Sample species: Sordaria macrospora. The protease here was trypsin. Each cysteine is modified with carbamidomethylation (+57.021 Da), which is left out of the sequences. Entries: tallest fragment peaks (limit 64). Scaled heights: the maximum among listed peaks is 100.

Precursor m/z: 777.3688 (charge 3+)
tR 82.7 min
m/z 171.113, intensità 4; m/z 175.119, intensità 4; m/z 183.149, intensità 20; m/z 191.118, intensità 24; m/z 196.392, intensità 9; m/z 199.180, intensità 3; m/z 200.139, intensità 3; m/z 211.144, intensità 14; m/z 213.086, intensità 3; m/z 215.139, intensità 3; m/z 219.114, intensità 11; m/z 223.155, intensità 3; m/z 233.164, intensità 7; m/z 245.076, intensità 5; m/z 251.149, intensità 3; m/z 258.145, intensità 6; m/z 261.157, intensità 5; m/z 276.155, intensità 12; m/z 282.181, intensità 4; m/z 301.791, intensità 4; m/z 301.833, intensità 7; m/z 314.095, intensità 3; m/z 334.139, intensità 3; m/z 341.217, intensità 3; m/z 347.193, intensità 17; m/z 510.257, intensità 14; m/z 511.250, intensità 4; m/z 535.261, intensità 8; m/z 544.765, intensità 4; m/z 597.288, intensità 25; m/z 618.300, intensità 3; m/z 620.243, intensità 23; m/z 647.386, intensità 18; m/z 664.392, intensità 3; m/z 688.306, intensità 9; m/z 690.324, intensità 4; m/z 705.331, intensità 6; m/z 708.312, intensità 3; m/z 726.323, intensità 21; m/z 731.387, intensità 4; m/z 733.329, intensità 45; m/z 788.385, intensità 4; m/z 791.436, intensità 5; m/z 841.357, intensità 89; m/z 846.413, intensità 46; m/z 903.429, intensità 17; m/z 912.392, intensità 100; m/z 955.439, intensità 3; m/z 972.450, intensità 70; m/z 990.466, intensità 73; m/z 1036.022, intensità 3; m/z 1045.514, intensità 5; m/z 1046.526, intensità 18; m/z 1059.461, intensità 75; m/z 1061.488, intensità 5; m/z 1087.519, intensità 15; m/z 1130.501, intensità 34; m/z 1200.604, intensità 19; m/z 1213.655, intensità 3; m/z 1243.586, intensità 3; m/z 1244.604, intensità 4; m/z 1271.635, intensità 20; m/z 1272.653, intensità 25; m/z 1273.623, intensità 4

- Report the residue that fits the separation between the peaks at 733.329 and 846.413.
  It works out to 113.084, which fits leucine or isoleucine (L/I) (residue mass 113.084).

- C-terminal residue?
  It is lysine (K).

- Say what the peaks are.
  y2 +EK (276.16) | y3 +A (347.19) | y4 +Y (510.26) | y5 +S (597.29) | y6 +E (726.32) | y7 +D (841.36) | y8 +A (912.39) | y9 +F (1059.46) | y10 +A (1130.50) | y11 +L (1243.59) | b5 (620.24) | b6 +L (733.33) | b7 +I (846.41) | b8 +G (903.43) | b9 +S (990.47) | b10 +P (1087.52) | b11 +L (1200.60) | b12 +A (1271.64) | y2-H2O (258.15) | y6-H2O (708.31) | y13-H2O^2 (705.33) | b9-H2O (972.45) | b10-H2O^2 (535.26) | int IG (171.11) | int PL-CO (183.15) | int AF-CO (191.12) | int PL (211.14) | int AF (219.11) | int HL-CO (223.16) | int DE (245.08) | int HL (251.15) | int PLA (282.18) | int FAD (334.14)

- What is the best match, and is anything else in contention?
  DGFYHLIGSPLAFADESYAEK
ID confidence: 99%

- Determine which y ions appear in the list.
  y2, y3, y4, y5, y6, y7, y8, y9, y10 and y11.

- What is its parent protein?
  FAD/NAD(P)-binding domain-containing protein (SMACR_07439, A0A8S8ZKB4), residues 77 to 97.

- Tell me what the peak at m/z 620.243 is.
  The peak at m/z 620.243 is the ion b5, which here means the first 5 residues (DGFYH), charge 1+.